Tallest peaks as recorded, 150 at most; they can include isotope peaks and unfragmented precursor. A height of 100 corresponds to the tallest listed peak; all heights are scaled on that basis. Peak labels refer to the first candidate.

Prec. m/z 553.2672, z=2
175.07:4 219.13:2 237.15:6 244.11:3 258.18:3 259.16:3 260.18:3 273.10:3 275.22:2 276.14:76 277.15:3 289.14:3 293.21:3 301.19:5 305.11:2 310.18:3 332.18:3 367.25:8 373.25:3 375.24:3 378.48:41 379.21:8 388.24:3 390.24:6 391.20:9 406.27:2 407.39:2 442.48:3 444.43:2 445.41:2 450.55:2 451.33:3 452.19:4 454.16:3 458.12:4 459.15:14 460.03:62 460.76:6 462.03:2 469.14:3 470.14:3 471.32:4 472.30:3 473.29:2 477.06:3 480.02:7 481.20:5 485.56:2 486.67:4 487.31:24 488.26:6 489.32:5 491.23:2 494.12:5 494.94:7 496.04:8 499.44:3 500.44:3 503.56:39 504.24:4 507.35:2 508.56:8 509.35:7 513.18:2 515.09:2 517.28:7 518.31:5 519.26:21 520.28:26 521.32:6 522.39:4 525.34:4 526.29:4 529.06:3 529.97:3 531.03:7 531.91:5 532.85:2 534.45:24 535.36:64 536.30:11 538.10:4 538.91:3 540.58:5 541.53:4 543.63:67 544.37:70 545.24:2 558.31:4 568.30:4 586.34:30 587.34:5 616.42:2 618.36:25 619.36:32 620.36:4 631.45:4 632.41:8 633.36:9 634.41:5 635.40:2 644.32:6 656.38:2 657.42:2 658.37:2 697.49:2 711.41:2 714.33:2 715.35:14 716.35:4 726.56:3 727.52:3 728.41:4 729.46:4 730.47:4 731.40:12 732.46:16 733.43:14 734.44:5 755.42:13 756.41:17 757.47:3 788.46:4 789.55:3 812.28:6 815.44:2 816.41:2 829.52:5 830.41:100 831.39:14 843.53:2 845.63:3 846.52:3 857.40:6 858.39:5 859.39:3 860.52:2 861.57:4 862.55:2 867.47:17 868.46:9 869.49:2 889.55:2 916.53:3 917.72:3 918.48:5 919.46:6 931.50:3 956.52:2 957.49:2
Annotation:
175.07	y1
276.14	y2
332.18	b3-H2O
391.20	y3
487.31	b4
488.26	b4 M+1
520.28	y4
521.32	y4 M+1
544.37	prec-H2O²⁺
568.30	b5-H2O
586.34	b5
587.34	b5 M+1
619.36	y5
620.36	y5 M+1
715.35	b6
716.35	b6 M+1
756.41	y6
757.47	y6 M+1
830.41	b7
831.39	b7 M+1
919.46	y7
931.50	b8
Proposed sequence: VSYHVEN[+0.9840]TR 0.99
Modified residues: deamidation on N7 | Chemical formula: C47H72N14O17 | Monoisotopic mass: 1104.5200 Da | Share of listed intensity explained: 35% | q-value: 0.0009 | Protein: DNA-directed RNA polymerase subunit alpha (rpoA, Q18CI5) | Position in protein: 176-184

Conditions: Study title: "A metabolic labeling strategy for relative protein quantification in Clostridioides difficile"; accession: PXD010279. organism=Clostridioides difficile 630. Sample conditions: strain: 630Δerm; material: cells; extract: cytosolic protein fraction; medium: brain heart infusion (BHI) complex medium; time: late exponential phase; internal standard: 15N-labelled cells grown on 15N-CDCM. The protease used was trypsin. Data were collected with CID fragmentation on LTQ Orbitrap Velos. Fragment m/z values are accurate only to about 0.5.